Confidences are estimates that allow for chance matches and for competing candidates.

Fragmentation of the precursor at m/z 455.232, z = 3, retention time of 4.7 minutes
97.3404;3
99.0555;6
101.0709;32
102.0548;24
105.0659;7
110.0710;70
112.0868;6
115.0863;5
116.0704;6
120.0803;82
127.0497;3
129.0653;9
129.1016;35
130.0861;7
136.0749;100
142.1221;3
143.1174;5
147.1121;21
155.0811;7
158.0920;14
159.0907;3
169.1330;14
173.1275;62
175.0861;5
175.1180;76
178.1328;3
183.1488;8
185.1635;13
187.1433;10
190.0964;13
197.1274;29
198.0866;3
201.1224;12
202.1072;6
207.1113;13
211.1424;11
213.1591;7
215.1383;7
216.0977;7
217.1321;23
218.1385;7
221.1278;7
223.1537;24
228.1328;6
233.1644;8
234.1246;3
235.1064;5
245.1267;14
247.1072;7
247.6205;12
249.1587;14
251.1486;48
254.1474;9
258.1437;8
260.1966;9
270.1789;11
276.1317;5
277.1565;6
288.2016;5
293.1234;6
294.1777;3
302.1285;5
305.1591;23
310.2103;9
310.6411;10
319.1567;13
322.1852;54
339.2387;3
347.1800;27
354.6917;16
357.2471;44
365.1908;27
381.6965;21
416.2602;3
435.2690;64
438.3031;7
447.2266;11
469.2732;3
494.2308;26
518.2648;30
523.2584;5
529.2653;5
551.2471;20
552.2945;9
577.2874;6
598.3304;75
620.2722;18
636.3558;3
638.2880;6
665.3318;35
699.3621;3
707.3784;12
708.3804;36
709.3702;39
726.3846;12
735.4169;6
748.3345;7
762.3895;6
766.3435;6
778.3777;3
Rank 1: HLNEGSQYLFR
Assignment confidence: 99%
Backbone bonds with an ion: 9 of 10
Neutral mass: 1362.674 Da
Fragment matches:
y1+ 175.1180
y2+ 322.1852
y3+ 435.2690
y3++ 218.1385
y4+ 598.3304
y5+ 726.3846
b2+ 251.1486
b3+ 365.1908
b4+ 494.2308
b4++ 247.6205
b5++ 276.1317
b6+ 638.2880
b7+ 766.3435
y1-NH3+ 158.0920
y2-NH3+ 305.1591
y5-NH3+ 709.3702
b3-H2O+ 347.1800
b6-H2O+ 620.2722
b6-H2O++ 310.6411
b7-H2O+ 748.3345
a2+ 223.1537
internal-SQ-H2O 198.0866
internal-SQ 216.0977
internal-LN 228.1328
imm. Q 101.0709
imm. E 102.0548
imm. H 110.0710
imm. R-NH3 112.0868
imm. F 120.0803
imm. Y 136.0749

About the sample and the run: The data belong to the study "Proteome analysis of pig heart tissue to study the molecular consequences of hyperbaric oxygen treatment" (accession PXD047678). The biological source of the sample is Sus scrofa domesticus. Conditions of this sample: material: heart tissue (left ventricle); treatment: control (normobaric ventilation); extract: Triton X-100 soluble supernatant. The proteins had been digested by trypsin. Tandem mass spectra were obtained on Q Exactive by means of HCD fragmentation.